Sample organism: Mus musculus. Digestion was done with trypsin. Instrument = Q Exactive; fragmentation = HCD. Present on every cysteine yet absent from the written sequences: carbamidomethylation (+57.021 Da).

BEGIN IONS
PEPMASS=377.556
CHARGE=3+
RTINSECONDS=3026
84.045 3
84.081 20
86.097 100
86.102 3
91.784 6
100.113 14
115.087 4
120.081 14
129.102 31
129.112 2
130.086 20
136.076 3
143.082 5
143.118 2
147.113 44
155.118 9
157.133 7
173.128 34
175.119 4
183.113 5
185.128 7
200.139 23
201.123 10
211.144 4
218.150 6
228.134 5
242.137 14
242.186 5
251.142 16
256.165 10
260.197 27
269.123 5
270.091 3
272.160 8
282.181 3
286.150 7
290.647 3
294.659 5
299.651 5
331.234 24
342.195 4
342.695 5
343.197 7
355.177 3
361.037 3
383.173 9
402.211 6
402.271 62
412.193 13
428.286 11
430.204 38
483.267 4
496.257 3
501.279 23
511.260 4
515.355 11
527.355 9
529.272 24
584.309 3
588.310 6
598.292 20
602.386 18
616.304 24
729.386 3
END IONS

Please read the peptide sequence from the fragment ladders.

The precursor's neutral mass is 1129.646 Da, given m/z 377.556 and charge 3+.

Series: y; read from: C-terminus; start: water plus a proton (19.018):
y1 147.113: +128.095 = K
y2 260.197: +113.084 = L/I
y3 331.234: +71.037 = A
y4 402.271: +71.037 = A
y5 515.355: +113.084 = L/I
y6 602.386: +87.031 = S
Last y ion to MH+: 528.27 = a gap, not read here

Take a proton (1.007) as the start and read the b series from the N-terminus:
b2 286.150: +285.143 = a gap consistent with E + R, or V + W
b4 430.204: +144.054 = a gap consistent with G + S
b5 529.272: +99.068 = V
b6 616.304: +87.032 = S
b7 729.386: +113.082 = L/I

Reading, N- to C-terminus: (285.143 Da)(144.054 Da)VSLAALK (unresolved stretches are given as masses). Each L may be isoleucine.

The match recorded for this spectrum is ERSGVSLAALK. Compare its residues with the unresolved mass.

- ER: calculated 285.144, observed 285.143
- SG: calculated 144.053, observed 144.054
Its calculated mass is 1129.646 Da, and the precursor gives 1129.646.

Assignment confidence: 0.99
Marked peaks:
147.113  y1
260.197  y2
331.234  y3
402.271  y4
515.355  y5
602.386  y6
286.150  b2
430.204  b4
529.272  b5
616.304  b6
729.386  b7
129.102  y1-H2O
130.086  y1-NH3
242.186  y2-H2O
269.123  b2-NH3
412.193  b4-H2O
511.260  b5-H2O
598.292  b6-H2O
299.651  b6-H2O 2+
402.211  a4
501.279  a5
588.310  a6
115.087  internal AA-CO
143.082  internal AA
157.133  internal LA-CO
173.128  internal SL-CO
183.113  internal SL-H2O
185.128  internal LA
201.123  internal SL
256.165  internal LAA
272.160  internal SLA
343.197  internal SLAA
84.045  imm E-H2O
84.081  imm K-NH3
86.097  imm L/I
129.112  imm R